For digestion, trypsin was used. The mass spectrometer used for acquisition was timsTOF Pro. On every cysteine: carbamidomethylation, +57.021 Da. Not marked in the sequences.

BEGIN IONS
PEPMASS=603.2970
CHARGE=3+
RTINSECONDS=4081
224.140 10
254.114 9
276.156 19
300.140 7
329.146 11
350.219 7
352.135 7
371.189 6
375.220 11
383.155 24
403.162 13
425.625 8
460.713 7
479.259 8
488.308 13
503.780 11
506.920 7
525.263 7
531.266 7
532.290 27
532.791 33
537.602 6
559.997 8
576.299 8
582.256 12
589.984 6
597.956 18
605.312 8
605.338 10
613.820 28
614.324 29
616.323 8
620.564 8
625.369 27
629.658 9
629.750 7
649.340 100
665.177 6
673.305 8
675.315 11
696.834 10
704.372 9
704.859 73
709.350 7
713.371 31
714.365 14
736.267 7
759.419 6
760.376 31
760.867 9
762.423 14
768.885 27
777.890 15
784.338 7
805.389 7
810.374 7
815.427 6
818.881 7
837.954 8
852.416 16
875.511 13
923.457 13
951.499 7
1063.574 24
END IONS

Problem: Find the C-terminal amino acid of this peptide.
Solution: K (lysine).

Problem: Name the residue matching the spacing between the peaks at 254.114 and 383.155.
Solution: The observed gap, 129.041, agrees with the residue mass of glutamate (E), 129.043.

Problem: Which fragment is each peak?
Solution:
276.156  y2
375.220  y3
488.308  y4
625.369  y5
762.423  y6
875.511  y7
503.780  y8²⁺
1063.574  y9
532.290  y9²⁺
613.820  y10²⁺
649.340  y11²⁺
713.371  y12²⁺
777.890  y13²⁺
254.114  b3
383.155  b4
582.256  b6
605.312  y10-NH3²⁺
704.372  y12-H2O²⁺
704.859  y12-NH3²⁺
768.885  y13-H2O²⁺
329.146  AEQ internal
350.219  HLV internal
352.135  YGM internal
479.259  HLVE internal
532.791  y9²⁺+i
614.324  y10²⁺+i

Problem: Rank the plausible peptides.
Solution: [Gln->pyro-Glu]-QAAEQAYGMLHHLVEK [very high, 99%]